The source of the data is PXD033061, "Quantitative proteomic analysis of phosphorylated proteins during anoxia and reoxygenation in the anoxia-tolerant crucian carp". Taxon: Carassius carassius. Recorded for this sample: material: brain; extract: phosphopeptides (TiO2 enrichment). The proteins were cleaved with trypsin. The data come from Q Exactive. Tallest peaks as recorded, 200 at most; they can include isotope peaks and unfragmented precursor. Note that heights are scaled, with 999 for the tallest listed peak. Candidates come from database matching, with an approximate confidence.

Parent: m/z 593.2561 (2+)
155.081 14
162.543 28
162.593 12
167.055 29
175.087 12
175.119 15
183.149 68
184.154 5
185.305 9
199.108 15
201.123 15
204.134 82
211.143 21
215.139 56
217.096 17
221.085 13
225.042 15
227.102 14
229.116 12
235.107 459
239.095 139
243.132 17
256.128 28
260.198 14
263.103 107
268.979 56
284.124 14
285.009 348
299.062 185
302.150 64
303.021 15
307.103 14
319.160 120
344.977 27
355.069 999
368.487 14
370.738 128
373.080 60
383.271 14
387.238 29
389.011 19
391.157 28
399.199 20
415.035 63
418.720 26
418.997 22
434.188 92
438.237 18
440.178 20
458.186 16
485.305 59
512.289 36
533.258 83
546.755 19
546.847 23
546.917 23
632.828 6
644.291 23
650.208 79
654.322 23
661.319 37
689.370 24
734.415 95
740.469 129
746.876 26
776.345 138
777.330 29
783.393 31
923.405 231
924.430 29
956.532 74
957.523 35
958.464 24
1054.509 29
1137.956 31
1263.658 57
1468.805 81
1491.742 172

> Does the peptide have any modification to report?
Yes. Present: deamidation on N8.

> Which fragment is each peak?
y2	204.134
a2	235.107
b2	263.103
y3	319.160
y4	434.188
int(DQVD)	458.186
y5	533.258
y6-NH3	644.291
y6	661.319
y7	776.345
y8	923.405

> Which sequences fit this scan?
1. DFFDQVDN[+0.9840]GK (99%)

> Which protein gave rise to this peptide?
Secretogranin-2-like (LOC113046217, A0A6P6JSW2, Carassius auratus), residues 527 to 536; the same sequence is also encoded elsewhere (other genes: 2).

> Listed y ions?
y2, y3, y4, y5, y6, y7 and y8.

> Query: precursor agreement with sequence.
The theoretical m/z is 593.2566, which gives an error of -0.8 ppm.